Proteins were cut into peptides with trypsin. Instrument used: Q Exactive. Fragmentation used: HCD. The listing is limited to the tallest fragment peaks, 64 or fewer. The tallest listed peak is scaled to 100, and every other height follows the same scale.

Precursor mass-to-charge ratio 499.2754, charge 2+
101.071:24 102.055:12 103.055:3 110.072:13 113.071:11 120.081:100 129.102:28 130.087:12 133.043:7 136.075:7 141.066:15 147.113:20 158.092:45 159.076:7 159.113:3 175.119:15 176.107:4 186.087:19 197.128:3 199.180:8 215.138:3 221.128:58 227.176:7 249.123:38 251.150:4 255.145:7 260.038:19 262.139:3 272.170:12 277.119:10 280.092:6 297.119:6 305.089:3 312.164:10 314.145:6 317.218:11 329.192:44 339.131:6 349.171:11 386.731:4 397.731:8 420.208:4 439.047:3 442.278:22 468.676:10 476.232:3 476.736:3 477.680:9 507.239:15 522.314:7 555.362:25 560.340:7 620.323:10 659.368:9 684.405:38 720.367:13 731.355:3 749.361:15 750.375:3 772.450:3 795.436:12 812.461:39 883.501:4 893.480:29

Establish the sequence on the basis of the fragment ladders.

For the precursor at m/z 499.2754 in charge state 2+, the neutral mass is 996.536 Da.

The y ladder begins at 19.018 (water plus a proton) and is read from the C-terminus:
y1 175.119: +156.101 = R
y2 272.170: +97.051 = P
y3 329.192: +57.022 = G
y4 442.278: +113.086 = L/I
y5 555.362: +113.084 = L/I
y6 684.405: +129.043 = E
y7 812.461: +128.056 = Q
y8 883.501: +71.040 = A
Final y -> MH+: 114.04 = N

Take a proton (1.007) as the start and read the b series from the N-terminus:
b2 186.087: +185.080 = possibly A + N, or G + Q (order not shown)
b3 314.145: +128.058 = Q

With a calculated mass of 996.535 Da, NAQELLGPR is the matched peptide. The ladders do not distinguish L from I.

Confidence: 0.99
Annotation: a2 = 158.092 | y3 = 329.192 | y7 = 812.461 | y6 = 684.405 | y5 = 555.362 | imm(Q) = 101.071 | y4 = 442.278 | b2 = 186.087 | y1 = 175.119 | imm(E) = 102.055 | y7-17 = 795.436 | y2 = 272.170 | y3-17 = 312.164 | y7-18^2+ = 397.731 | y2-17 = 255.145 | b3 = 314.145 | b3-17 = 297.119 | y8 = 883.501